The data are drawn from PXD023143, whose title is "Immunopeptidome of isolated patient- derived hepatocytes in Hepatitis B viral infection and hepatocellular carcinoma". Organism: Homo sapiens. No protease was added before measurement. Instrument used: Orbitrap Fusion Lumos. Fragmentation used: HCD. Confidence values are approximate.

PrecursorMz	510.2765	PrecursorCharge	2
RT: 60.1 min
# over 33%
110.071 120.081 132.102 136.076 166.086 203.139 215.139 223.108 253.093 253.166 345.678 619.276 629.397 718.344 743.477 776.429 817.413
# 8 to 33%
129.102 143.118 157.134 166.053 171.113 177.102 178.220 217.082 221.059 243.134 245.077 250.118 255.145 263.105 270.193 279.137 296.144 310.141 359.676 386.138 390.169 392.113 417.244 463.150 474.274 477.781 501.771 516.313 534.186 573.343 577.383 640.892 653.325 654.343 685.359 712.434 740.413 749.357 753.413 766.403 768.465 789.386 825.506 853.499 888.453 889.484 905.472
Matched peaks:
132.102  y1
203.139  y2
217.082  a2
245.077  b2
310.141  b5^2
359.676  b6^2
474.274  internal-KM(+15.99)VV
619.276  b5
654.343  b6-CH4SO
718.344  b6
753.413  b7-CH4SO
817.413  b7
888.453  b8
Peptide call: DEKM(+15.99)VVVAL
Confidence: 99%
Explained intensity: 29%
Cleavages seen: 5 of 8
Observed mass: 1018.538 Da
Residues the ladder does not order: D1-E2, K3-V5
Probably mixed in: LEM(+15.99)LVERL (2+), giving b2 243.134, b3 390.169, y3 417.244, y4 516.313, y5 629.397, y6 776.429, y7 905.472